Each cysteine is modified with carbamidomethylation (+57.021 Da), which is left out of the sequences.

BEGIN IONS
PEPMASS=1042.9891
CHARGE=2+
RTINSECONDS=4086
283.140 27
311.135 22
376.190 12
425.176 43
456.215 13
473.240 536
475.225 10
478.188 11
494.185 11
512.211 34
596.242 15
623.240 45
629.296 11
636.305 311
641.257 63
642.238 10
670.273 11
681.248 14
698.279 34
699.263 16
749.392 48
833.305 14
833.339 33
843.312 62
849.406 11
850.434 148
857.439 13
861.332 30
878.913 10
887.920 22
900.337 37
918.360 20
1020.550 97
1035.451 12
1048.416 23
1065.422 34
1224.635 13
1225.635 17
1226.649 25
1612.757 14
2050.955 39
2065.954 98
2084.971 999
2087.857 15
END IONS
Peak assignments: none
Shortlist: unidentified

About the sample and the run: Enzyme used for proteolysis: trypsin.